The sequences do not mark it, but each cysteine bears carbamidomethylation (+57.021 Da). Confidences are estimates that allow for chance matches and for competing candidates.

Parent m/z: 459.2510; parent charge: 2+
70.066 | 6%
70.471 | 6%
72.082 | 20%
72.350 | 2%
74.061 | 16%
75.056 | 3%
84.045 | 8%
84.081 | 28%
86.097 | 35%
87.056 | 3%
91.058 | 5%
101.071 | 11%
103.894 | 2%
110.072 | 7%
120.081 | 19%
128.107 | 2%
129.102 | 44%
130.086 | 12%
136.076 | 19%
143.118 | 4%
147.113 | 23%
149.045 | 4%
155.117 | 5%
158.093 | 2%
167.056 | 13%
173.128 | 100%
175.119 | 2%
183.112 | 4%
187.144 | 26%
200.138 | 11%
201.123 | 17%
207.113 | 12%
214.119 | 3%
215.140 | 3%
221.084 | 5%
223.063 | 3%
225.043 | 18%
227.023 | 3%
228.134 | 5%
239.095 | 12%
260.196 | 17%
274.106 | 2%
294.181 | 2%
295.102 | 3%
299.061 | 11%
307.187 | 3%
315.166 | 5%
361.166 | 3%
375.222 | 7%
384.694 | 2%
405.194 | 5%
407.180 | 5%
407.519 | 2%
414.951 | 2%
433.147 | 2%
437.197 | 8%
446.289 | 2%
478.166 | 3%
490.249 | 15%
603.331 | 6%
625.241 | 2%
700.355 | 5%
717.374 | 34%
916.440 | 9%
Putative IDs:
- TVNLN[Deamidated]DLK: 99%
Error: +1.0 ppm; Bond coverage: 6 of 7; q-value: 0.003
Ion assignments: [(72.082, "imm(V)"), (74.061, "a1"), (84.081, "imm(K-17)"), (86.097, "imm(L/I)"), (87.056, "imm(N)"), (129.102, "y1-18"), (130.086, "y1-17"), (147.113, "y1"), (173.128, "a2"), (183.112, "b2-18"), (200.138, "internal-NL-28"), (201.123, "b2"), (214.119, "internal-VN"), (228.134, "internal-NL"), (260.196, "y2"), (315.166, "b3"), (375.222, "y3"), (490.249, "y4"), (603.331, "y5"), (700.355, "y6-17"), (717.374, "y6")]

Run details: Organism: Flavobacterium johnsoniae. Recorded for this sample: strain: CJ1827 (streptomycin-resistant derivative of ATCC 17061); material: cell lysate; medium: Casitone Yeast Extract (CYE); extract: anti-GFP co-immunoprecipitation after DSSO cross-linking. The proteins underwent trypsin digestion. Instrument | Q Exactive Plus. The peak lists were processed by MaxQuant, which moves fragments of known charge to their 1+ m/z.